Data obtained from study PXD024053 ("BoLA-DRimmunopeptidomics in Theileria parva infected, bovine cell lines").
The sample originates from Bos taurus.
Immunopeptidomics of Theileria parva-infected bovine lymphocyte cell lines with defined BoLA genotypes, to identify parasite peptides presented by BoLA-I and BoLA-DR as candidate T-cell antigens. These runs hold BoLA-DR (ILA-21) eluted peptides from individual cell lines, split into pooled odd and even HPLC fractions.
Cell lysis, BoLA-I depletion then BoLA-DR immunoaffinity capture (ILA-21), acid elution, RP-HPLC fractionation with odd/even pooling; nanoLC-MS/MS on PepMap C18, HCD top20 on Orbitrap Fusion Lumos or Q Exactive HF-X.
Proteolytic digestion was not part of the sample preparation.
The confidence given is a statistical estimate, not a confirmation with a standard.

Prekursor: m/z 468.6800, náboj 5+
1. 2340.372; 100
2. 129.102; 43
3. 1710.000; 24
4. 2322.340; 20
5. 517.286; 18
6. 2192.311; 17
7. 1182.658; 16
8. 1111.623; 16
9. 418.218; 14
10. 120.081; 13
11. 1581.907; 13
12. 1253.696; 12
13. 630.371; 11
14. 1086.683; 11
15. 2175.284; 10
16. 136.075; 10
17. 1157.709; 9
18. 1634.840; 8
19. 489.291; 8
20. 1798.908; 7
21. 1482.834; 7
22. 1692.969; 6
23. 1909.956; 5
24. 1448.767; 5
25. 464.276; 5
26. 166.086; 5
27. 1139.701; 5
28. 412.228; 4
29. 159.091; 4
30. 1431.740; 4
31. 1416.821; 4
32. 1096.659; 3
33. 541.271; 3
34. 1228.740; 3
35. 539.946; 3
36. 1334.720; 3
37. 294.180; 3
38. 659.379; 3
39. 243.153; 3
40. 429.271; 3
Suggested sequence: RFNVLKVTKAAGTKKQFQKF
P(correct): 0.99
Molecular formula: C109H179N31O26 | Mass error: -0.1 ppm | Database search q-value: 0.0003 | Observed mass: 2338.364 Da | Order not shown by the fragments: R1-N3, T8-K9, G12-Q18
Identified fragments: 120.081: imm(F), 166.086: y1, 294.180: y2, 418.218: b3, 429.271: b7^2+, 489.291: a4, 517.286: b4, 630.371: b5, 1086.683: b9, 1111.623: y9, 1139.701: b10-18, 1157.709: b10, 1182.658: y10, 1228.740: b11, 1253.696: y11, 1482.834: y13, 1581.907: y14, 1692.969: y15-17, 1710.000: y15